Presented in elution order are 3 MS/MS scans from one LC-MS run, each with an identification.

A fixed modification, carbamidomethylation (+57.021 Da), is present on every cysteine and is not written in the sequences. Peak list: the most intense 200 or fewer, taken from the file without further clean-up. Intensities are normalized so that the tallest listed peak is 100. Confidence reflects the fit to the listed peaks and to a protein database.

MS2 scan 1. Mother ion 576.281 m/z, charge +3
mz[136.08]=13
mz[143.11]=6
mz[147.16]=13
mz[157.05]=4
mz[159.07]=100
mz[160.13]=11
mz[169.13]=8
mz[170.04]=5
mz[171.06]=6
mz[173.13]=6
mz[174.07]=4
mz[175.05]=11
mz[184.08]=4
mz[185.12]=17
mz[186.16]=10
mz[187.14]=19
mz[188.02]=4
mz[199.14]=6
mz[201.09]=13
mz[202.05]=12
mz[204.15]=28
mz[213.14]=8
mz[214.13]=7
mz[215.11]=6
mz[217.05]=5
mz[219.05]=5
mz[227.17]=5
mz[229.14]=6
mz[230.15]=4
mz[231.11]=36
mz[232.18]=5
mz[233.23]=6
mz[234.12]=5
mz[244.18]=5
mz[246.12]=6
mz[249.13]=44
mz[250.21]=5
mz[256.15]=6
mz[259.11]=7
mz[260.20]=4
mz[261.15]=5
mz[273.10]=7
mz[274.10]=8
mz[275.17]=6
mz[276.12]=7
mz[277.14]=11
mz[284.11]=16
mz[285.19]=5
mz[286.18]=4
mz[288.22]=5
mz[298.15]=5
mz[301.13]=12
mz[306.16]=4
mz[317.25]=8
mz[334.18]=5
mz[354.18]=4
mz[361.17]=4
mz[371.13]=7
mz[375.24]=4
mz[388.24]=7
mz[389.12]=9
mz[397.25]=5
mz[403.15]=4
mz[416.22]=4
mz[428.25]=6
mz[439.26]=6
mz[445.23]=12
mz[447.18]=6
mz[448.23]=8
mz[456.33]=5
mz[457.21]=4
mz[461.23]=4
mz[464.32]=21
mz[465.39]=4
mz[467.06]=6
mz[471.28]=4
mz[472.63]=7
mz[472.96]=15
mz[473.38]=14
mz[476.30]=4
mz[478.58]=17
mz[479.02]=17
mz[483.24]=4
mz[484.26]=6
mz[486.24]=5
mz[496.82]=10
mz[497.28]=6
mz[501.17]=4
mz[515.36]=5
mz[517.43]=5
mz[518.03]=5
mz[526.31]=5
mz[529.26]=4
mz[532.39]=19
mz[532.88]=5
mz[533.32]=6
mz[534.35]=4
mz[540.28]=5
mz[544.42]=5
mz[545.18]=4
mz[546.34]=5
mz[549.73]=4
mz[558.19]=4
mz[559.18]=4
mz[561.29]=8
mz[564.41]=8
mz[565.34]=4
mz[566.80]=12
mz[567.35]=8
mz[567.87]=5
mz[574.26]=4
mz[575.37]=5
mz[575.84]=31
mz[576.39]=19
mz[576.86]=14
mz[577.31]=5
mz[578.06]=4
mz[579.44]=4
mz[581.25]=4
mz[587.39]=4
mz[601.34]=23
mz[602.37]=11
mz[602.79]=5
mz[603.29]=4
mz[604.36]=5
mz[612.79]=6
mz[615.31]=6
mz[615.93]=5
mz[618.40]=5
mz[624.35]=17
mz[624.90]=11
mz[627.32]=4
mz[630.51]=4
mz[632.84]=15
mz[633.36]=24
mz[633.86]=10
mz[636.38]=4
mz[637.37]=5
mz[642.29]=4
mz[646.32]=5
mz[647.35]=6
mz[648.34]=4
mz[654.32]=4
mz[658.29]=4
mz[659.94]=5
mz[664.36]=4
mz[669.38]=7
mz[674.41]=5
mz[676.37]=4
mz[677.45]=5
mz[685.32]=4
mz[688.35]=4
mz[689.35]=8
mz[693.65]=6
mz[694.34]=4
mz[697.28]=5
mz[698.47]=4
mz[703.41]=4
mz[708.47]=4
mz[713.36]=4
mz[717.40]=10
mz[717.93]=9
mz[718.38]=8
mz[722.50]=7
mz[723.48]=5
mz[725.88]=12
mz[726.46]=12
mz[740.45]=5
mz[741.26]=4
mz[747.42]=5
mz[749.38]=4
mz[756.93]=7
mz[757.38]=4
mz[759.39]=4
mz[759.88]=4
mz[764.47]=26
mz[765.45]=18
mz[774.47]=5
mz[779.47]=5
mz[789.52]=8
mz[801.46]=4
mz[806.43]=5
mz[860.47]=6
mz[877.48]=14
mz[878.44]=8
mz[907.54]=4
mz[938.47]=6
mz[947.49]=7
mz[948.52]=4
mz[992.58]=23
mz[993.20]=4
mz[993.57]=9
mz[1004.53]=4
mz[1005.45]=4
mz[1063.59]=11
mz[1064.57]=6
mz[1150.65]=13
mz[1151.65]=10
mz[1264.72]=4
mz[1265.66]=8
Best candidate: EFWNSADIYHFIGK (99%)
Marked peaks:
* 136.08 = imm Y
* 147.16 = y_1
* 159.07 = imm W
* 187.14 = y_2-17
* 204.15 = y_2
* 249.13 = a_2
* 277.14 = b_2
* 317.25 = y_3
* 445.23 = b_3-18
* 464.32 = y_4
* 465.39 = y_4 M+1
* 473.38 = b_8-18^2
* 496.82 = y_8^2
* 532.39 = y_9^2
* 566.80 = y_10-18^2
* 601.34 = y_5
* 602.37 = y_5 M+1
* 664.36 = b_5
* 725.88 = y_12^2
* 764.47 = y_6
* 877.48 = y_7
* 878.44 = y_7 M+1
* 992.58 = y_8
* 1063.59 = y_9
* 1064.57 = y_9 M+1
* 1150.65 = y_10
* 1151.65 = y_10 M+1
* 1264.72 = y_11

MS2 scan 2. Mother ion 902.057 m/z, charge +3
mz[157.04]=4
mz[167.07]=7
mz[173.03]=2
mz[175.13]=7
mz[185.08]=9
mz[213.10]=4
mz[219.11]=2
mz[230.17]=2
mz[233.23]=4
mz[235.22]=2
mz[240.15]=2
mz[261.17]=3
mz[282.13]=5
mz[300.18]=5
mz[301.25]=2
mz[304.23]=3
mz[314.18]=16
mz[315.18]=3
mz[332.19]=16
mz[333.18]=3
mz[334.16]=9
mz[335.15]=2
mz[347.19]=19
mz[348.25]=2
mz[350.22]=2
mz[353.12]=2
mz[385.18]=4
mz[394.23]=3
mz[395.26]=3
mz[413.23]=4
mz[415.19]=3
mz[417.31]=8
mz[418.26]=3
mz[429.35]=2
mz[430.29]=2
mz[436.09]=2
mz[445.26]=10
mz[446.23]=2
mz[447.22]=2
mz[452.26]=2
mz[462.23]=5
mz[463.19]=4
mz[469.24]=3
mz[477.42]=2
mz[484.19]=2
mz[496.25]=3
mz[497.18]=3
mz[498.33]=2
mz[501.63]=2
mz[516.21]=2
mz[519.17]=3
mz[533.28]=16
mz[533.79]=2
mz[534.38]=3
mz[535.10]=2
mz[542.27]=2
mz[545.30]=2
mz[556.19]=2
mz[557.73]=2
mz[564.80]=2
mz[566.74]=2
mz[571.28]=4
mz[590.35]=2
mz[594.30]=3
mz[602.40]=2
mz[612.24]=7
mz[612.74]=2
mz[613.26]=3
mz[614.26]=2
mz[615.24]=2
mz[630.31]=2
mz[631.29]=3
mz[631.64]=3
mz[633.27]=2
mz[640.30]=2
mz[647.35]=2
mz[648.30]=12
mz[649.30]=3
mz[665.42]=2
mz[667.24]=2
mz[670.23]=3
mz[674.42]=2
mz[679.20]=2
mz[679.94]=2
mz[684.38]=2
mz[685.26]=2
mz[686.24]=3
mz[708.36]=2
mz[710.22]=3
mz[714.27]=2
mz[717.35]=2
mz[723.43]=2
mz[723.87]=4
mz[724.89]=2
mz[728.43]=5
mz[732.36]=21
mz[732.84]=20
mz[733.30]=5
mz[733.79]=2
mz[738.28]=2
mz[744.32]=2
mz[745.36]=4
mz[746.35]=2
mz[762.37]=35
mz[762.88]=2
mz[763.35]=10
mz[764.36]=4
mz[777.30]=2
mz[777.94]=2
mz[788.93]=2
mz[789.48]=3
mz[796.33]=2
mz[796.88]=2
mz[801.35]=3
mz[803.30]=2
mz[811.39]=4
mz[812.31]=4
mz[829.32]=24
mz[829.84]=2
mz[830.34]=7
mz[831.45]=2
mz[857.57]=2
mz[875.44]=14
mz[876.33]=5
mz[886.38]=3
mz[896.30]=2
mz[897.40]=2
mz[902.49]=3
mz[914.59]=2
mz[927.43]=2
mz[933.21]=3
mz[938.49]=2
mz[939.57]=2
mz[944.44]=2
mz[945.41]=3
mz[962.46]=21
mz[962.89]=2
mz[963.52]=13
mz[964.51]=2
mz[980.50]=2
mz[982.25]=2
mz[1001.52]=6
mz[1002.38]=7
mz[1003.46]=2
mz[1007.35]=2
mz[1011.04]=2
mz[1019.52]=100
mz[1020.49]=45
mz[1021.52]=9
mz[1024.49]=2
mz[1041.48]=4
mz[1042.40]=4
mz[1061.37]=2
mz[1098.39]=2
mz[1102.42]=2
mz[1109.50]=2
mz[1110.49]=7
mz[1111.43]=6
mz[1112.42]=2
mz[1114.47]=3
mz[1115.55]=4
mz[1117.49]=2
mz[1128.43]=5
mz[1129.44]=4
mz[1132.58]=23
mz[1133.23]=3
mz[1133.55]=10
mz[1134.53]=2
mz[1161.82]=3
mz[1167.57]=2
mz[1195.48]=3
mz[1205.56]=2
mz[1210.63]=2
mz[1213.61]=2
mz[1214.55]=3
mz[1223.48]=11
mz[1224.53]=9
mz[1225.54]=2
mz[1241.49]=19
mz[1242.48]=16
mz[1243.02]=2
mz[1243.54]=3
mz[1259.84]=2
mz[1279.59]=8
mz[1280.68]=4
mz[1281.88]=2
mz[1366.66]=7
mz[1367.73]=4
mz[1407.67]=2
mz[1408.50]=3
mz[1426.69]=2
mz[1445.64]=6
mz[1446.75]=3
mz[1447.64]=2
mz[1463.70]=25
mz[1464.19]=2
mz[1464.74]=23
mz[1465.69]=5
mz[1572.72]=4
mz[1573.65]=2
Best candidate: FADYDGCPDSIPSFIGSLNDADGDR (99%)
Marked peaks:
* 175.13 = y_1
* 334.16 = b_3
* 347.19 = y_3
* 445.26 = y_4-17
* 446.23 = y_4-17 M+1
* 462.23 = y_4
* 516.21 = y_5-17
* 533.28 = y_5
* 594.30 = b_5-18
* 612.24 = b_5
* 640.30 = y_12^2
* 648.30 = y_6
* 649.30 = y_6 M+1
* 732.36 = y_14^2
* 744.32 = y_7-18
* 745.36 = y_7-17
* 746.35 = y_7-17 M+1
* 762.37 = y_7
* 829.32 = b_7
* 875.44 = y_8
* 876.33 = y_8 M+1
* 945.41 = y_9-17
* 962.46 = y_9
* 1019.52 = y_10
* 1020.49 = y_10 M+1
* 1041.48 = b_9
* 1115.55 = y_11-17
* 1128.43 = b_10
* 1129.44 = b_10 M+1
* 1132.58 = y_11
* 1223.48 = b_11-18
* 1224.53 = b_11-18 M+1
* 1241.49 = b_11
* 1242.48 = b_11 M+1
* 1279.59 = y_12
* 1280.68 = y_12 M+1
* 1366.66 = y_13
* 1367.73 = y_13 M+1
* 1463.70 = y_14
* 1572.72 = b_14
* 1573.65 = b_14 M+1

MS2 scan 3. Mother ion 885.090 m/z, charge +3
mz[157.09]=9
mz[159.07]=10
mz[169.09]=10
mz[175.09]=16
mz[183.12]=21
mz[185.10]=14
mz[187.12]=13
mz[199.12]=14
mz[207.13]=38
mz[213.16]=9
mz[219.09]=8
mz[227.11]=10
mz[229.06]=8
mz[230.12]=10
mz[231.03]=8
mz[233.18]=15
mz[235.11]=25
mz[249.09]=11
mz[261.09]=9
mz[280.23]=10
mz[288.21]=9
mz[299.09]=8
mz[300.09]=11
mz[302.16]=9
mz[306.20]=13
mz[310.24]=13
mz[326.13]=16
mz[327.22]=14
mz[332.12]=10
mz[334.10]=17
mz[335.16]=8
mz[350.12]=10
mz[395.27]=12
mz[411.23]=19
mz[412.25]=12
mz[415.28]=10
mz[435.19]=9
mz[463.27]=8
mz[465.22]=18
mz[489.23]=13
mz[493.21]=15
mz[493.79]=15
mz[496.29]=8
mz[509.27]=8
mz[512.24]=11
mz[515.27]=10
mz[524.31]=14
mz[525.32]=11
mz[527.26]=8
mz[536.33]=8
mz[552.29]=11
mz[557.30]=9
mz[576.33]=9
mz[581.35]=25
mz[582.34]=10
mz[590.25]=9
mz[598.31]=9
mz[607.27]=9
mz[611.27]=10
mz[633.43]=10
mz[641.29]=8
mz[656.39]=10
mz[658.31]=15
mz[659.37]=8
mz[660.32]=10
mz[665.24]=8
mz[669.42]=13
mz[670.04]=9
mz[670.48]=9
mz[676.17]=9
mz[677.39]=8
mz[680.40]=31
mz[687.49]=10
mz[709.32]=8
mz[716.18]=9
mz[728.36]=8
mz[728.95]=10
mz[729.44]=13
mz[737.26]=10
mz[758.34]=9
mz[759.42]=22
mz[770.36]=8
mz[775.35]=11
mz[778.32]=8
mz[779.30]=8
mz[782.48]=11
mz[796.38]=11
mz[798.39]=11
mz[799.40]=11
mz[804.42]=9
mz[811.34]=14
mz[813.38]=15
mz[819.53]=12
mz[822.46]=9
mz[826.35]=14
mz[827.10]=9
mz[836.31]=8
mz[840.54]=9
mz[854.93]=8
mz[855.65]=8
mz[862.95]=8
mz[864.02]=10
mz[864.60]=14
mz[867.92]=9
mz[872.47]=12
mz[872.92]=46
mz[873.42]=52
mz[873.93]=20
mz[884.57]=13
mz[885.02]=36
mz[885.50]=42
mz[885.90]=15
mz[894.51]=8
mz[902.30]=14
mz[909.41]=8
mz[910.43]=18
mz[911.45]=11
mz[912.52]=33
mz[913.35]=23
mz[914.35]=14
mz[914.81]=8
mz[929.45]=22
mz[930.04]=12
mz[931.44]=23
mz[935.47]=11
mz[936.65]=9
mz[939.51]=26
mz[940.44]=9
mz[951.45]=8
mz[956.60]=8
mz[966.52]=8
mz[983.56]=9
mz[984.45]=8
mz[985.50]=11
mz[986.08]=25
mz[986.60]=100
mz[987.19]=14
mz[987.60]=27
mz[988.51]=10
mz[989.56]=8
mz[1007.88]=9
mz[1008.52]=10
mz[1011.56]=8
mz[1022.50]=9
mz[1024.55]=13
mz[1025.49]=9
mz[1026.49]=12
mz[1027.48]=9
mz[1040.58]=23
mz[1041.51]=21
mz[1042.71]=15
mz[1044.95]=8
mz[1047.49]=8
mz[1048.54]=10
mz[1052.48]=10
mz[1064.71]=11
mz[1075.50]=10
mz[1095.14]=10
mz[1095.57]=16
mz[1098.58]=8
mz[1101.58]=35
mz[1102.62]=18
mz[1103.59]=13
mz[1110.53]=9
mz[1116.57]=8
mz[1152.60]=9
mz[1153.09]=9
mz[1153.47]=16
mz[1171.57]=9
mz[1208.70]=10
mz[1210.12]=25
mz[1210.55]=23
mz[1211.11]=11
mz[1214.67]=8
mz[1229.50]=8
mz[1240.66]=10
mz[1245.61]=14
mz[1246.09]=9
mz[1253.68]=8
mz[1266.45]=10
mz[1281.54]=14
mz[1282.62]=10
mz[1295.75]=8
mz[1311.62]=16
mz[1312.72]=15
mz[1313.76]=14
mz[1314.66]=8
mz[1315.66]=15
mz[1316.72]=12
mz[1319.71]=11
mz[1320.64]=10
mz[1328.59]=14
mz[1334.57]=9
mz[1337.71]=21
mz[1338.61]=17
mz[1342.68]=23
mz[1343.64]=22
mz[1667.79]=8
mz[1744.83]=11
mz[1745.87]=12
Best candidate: FWPTFFPYTEPSLQTMVYNER (99%)
Marked peaks:
* 159.07 = imm W
* 306.20 = a_2
* 581.35 = y_4
* 582.34 = y_4 M+1
* 669.42 = y_11^2
* 680.40 = y_5
* 894.51 = y_7-18
* 912.52 = y_7
* 913.35 = y_7 M+1
* 914.81 = y_15^2
* 1022.50 = y_8-18
* 1040.58 = y_8
* 1240.66 = y_10
* 1253.68 = y_20^2
* 1337.71 = y_11
* 1338.61 = y_11 M+1

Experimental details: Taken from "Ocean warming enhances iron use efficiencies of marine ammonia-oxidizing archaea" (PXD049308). The sample was obtained from Nitrosopumilus maritimus SCM1. The study asks how growth temperature and iron availability interact to shape iron requirements and iron use efficiency in the marine ammonia-oxidizing archaeon Nitrosopumilus maritimus SCM1. Cultures were grown at 23, 27 and 32 °C under low-iron (250 nM) and high-iron (1.25 µM) conditions, and whole-cell proteomes were compared. Experimental condition: strain: SCM1; material: whole cells; medium: trace metal clean medium with 1 mM ammonia. Enzyme used for proteolysis: trypsin. Instrument for these spectra: Orbitrap Fusion. Fragments were measured at unit resolution, so match them within 0.5 m/z.